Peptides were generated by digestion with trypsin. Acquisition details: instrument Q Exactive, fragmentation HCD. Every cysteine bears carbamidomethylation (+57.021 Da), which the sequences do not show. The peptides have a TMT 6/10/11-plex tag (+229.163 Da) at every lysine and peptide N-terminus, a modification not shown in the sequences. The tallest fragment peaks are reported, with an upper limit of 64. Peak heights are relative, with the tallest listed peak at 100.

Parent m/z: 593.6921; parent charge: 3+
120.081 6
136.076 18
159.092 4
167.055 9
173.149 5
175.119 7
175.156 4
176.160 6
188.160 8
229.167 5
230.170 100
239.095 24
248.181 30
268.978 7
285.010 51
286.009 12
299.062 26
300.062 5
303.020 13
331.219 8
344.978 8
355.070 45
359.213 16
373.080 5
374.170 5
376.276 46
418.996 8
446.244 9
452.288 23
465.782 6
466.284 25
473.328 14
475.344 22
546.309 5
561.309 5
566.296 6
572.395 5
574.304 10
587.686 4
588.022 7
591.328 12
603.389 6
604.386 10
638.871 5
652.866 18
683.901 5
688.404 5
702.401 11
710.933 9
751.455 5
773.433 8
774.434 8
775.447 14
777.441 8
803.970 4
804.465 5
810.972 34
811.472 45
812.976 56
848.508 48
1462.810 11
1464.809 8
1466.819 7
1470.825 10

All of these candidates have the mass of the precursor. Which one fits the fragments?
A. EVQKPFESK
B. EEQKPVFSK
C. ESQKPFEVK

Candidate C. Matched fragment ions of the b and y series: 4 for A, 4 for B and 13 for C.

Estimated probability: 99%
Marked peaks:
- 120.081: immonium F
- 230.170: whole tag
- 331.219: a1
- 359.213: b1
- 374.170: internal PFE
- 376.276: y1
- 446.244: b2
- 466.284: b4^2
- 475.344: y2
- 546.309: a3
- 574.304: b3
- 587.686: p-18^3
- 588.022: p-17^3
- 603.389: y6^2
- 604.386: y3
- 652.866: b7^2
- 702.401: b8^2
- 710.933: y8^2
- 751.455: y4
- 848.508: y5